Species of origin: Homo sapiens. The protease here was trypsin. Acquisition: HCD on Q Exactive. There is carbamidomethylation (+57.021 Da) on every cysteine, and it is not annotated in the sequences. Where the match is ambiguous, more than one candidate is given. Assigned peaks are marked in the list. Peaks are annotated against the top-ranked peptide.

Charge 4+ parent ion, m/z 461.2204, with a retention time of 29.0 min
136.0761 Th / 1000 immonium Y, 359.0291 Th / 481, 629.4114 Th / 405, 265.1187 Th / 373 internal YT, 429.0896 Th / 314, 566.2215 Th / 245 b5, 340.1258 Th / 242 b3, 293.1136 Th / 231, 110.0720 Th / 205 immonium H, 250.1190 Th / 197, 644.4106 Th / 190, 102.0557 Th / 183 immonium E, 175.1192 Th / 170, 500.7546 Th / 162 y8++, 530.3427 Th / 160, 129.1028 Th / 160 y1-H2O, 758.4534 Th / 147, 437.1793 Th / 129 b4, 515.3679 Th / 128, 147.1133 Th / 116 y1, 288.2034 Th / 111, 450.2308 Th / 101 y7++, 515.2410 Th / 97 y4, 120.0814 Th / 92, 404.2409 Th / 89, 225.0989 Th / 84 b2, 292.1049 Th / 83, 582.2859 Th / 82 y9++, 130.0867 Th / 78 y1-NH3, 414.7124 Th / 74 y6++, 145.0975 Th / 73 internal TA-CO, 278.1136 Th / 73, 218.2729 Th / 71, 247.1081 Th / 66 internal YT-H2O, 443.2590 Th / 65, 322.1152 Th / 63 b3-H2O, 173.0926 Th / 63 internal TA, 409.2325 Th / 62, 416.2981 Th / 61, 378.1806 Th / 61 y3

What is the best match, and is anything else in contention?
- HSDPELYTAAK[GG]HCAK, probability 0.99

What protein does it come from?
Kelch repeat and BTB domain-containing protein 4 (KBTBD4, Q9NVX7), residues 173 to 187.

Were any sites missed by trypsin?
No missed sites.

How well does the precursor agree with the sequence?
From the calculated m/z, 461.2204, an error of -0.1 ppm follows.

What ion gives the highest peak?
m/z: 136.0761 | Ion: immonium Y | Description: the immonium ion of tyrosine